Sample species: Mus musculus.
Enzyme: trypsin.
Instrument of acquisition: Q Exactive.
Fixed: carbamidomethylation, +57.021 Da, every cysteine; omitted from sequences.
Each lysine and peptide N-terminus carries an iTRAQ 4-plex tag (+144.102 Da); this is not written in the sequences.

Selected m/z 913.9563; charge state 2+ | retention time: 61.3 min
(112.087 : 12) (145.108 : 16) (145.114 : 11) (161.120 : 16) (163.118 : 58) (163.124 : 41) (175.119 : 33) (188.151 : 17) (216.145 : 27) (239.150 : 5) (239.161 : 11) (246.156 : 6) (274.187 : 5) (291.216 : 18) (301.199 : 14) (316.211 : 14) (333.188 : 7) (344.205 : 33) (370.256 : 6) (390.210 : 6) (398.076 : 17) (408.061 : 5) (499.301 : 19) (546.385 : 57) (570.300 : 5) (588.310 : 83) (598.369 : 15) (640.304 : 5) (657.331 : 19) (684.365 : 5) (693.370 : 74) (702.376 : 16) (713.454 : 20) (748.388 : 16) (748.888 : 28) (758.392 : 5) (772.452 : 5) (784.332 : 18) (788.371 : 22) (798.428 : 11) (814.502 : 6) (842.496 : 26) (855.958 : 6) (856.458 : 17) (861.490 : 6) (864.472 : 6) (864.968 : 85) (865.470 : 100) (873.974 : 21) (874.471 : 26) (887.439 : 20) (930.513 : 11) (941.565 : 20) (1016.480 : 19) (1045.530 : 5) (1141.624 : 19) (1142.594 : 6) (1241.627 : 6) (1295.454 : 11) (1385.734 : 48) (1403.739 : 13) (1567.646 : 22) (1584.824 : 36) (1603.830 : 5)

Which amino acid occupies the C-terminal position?
Arginine, R.

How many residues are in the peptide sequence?
Number of residues: 14.

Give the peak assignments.
| m/z | ion |
|---|---|
| 175.119 | y1 +R |
| 246.156 | y2 +A |
| 333.188 | y3 +S |
| 390.210 | y4 +G |
| 588.310 | y6 +PT |
| 216.145 | b1 +A |
| 344.205 | b2 +Q |
| 713.454 | b4 +PK |
| 842.496 | b5 +E |
| 941.565 | b6 +V |
| 570.300 | y6-H2O |
| 657.331 | y7-H3PO4 |
| 788.371 | y8-H3PO4 |
| 887.439 | y9-H3PO4 |
| 1016.480 | y10-H3PO4 |
| 1385.734 | y12-H3PO4 |
| 693.370 | y12-H3PO4^2+ |
| 1141.624 | b8-H3PO4 |
| 188.151 | a1 |
| 316.211 | a2 |
| 814.502 | a5 |
| 864.968 | p-H3PO4^2+ |
| 370.256 | int PK |
| 499.301 | int PKE |
| 598.369 | int PKEV |
| 112.087 | R-NH3 immonium |
| 145.108 | whole tag |
| 865.470 | p-H3PO4^2+ iso1 |

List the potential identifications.
AQPKEVMS[Phospho]PTGSAR (99%)